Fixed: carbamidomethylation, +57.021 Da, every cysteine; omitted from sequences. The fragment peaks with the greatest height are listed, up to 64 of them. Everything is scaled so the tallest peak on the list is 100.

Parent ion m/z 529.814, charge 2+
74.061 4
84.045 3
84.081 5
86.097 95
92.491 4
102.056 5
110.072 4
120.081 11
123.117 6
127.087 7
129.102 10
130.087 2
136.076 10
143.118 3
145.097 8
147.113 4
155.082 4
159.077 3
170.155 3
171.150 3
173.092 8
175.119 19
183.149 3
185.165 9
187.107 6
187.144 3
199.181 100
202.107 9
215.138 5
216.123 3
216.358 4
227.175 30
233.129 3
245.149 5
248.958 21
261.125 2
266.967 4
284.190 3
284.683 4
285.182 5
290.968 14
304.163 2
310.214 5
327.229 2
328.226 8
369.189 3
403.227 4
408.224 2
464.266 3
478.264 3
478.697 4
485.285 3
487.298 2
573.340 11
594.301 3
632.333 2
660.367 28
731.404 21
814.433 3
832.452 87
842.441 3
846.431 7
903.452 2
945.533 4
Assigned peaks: 175.119 (y1 +R) | 304.163 (y2 +E) | 403.227 (y3 +V) | 573.340 (y5 +GL) | 660.367 (y6 +S) | 731.404 (y7 +A) | 832.452 (y8 +T) | 945.533 (y9 +I) | 227.175 (b2 +LI) | 328.226 (b3 +T) | 814.433 (y8-H2O) | 464.266 (y9-H2O++) | 310.214 (b3-H2O) | 199.181 (a2) | 145.097 (int. TA-CO) | 155.082 (int. TA-H2O) | 159.077 (int. AS) | 173.092 (int. TA) | 187.144 (int. IT-CO) | 215.138 (int. IT) | 74.061 (immonium T) | 84.045 (immonium E-H2O) | 86.097 (immonium L/I) | 102.056 (immonium E)
Proposed peptides:
1) LITASGLVER	high, 99%
PTMs: none; Molecular formula: C46H83N13O15; Theoretical neutral mass: 1057.6132 Da; Share of listed intensity explained: 69%; Protein match: 40S ribosomal protein S25 (Esi_0090_0028, D8LTW6); Location: 60-69

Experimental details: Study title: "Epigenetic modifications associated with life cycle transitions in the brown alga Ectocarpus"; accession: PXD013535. The sample material stems from Ectocarpus siliculosus. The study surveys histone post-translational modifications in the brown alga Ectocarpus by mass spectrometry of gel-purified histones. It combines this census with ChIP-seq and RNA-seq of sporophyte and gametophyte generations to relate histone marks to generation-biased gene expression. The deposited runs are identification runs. The proteins were cleaved with trypsin. Mass spectrometer Q Exactive HF-X, fragmentation HCD.